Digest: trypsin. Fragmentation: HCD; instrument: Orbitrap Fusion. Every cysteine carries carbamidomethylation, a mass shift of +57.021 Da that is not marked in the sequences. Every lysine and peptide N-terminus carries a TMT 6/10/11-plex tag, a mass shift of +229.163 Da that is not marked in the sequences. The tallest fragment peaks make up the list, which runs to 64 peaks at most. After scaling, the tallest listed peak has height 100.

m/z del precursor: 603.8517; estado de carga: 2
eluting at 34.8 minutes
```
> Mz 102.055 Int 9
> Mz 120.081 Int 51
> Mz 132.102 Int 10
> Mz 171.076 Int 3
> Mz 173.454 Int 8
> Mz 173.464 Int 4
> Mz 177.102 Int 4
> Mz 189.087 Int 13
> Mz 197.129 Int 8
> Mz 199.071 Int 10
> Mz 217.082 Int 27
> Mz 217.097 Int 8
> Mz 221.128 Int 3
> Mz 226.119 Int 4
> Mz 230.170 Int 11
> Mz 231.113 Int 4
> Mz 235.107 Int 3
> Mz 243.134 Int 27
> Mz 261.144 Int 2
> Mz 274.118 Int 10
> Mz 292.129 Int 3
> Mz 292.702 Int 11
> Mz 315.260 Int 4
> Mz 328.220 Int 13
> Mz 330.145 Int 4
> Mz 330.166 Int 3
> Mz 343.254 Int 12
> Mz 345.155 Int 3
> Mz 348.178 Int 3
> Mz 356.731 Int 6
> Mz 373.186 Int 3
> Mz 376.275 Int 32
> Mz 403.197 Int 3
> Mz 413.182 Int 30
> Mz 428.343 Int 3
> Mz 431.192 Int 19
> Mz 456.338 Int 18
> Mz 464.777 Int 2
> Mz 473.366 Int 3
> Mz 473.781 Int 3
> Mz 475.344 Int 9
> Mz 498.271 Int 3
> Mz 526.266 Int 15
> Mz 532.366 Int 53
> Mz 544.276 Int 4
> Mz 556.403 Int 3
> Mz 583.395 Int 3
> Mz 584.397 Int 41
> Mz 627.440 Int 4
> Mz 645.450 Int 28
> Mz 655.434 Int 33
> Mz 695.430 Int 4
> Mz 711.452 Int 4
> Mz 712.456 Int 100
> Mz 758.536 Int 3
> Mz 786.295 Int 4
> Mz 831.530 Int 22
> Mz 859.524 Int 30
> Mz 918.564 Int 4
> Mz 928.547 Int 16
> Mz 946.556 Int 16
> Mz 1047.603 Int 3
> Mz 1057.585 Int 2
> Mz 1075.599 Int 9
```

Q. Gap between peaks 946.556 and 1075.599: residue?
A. The gap amounts to 129.043; the matching residue is glutamate (E) at residue mass 129.043.

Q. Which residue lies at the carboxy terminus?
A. L/I = leucine or isoleucine.

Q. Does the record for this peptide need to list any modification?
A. No, none.

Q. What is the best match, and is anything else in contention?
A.
* LLQAGFSEL, probability 0.99

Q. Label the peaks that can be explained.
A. 102.06 [imm(E)]; 120.08 [imm(F)]; 132.10 [y1]; 189.09 [SE-28 internal]; 199.07 [SE-18 internal]; 217.08 [SE internal]; 217.10 [FS-18 internal]; 230.17 [whole tag]; 235.11 [FS internal]; 243.13 [y2-18]; 261.14 [y2]; 274.12 [GFS-18 internal]; 292.13 [GFS internal]; 315.26 [a1]; 330.17 [y3-18]; 343.25 [b1]; 348.18 [y3]; 428.34 [a2]; 456.34 [b2]; 556.40 [a3]; 584.40 [b3]; 627.44 [a4]; 655.43 [b4]; 695.43 [b5-17]; 712.46 [b5]; 831.53 [a6]; 859.52 [b6]; 918.56 [a7]; 928.55 [b7-18]; 946.56 [b7]; 1047.60 [a8]; 1057.59 [b8-18]; 1075.60 [b8]